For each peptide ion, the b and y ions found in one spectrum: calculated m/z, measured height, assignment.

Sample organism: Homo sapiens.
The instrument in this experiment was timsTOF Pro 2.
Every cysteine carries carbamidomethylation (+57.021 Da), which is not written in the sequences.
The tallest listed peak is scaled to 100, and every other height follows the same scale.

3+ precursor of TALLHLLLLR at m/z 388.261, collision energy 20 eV
286.176/67 = b(3)+
288.203/35 = y(2)+
382.761/73 = y(6)++
401.287/22 = y(3)+
439.303/57 = y(7)++
495.845/100 = y(8)++
514.371/68 = y(4)+
531.363/60 = y(9)++
536.319/34 = b(5)+
627.455/60 = y(5)+
649.403/24 = b(6)+
764.514/60 = y(6)+
877.598/29 = y(7)+

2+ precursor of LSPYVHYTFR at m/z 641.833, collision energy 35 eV
322.187/41 = y(2)+
423.235/16 = y(3)+
461.239/39 = b(4)+
560.308/20 = b(5)+
586.298/42 = y(4)+
697.367/22 = b(6)+
723.357/100 = y(5)+
822.426/48 = y(6)+
985.489/13 = y(7)+
1082.542/39 = y(8)+
1169.574/22 = y(9)+

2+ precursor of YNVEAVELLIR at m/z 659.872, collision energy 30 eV
401.287/100 = y(3)+
514.371/61 = y(4)+
643.414/74 = y(5)+
918.457/72 = b(8)+
1031.541/59 = b(9)+
1144.625/20 = b(10)+
1155.673/57 = y(10)+

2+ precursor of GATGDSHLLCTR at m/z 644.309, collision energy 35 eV
436.197/55 = y(3)+
549.281/25 = y(4)+
662.365/100 = y(5)+
739.337/47 = b(8)+
799.424/38 = y(6)+
886.456/45 = y(7)+
1001.483/74 = y(8)+
1159.552/42 = y(10)+